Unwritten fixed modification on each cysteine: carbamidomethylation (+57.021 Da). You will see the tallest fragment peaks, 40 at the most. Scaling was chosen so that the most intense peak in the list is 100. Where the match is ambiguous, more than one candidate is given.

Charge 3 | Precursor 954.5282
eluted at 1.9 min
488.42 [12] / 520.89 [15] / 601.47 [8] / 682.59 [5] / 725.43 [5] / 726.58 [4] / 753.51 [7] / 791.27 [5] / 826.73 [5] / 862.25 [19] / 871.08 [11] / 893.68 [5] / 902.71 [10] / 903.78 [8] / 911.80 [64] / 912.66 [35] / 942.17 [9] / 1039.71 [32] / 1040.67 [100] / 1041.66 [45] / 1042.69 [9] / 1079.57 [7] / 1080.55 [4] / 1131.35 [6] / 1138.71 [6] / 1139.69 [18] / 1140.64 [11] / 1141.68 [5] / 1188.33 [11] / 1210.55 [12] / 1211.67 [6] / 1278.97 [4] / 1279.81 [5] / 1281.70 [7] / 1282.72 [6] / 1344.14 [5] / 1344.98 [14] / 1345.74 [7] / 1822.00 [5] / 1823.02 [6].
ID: AQILQQAGTSVLAQANQVPQN[+0.9840]VLSLLR [50%]; alternatively AQILQQAGTSVLAQANQVPQ[+0.9840]NVLSLLR [35%]
Same sequence; the site is what is uncertain.
Identified fragments, taking the likeliest candidate: y4 at 488.42; y5 at 601.47; y9 at 1040.67; y9^2+ at 520.89; y10 at 1139.69; y14^2+ at 791.27; y15^2+ at 826.73; b7 at 753.51; b13 at 1281.70; b17^2+ at 862.25; b18 at 1822.00; b18^2+ at 911.80; b22^2+ at 1131.35; b9-18 at 893.68; b11-18 at 1079.57; b18-18^2+ at 902.71; b25-18^2+ at 1278.97; a7 at 725.43; b12 or y23-17^2+ at 1210.55; y9 13C at 1041.66; y10 13C at 1140.64; b13 13C at 1282.72; b18 13C at 1823.02

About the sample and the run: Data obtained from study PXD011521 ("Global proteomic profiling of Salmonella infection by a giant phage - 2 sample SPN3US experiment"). Digestion was done with trypsin. Acquisition instrument: LTQ Orbitrap Velos. MS2 resolution: low (0.5 m/z tolerance).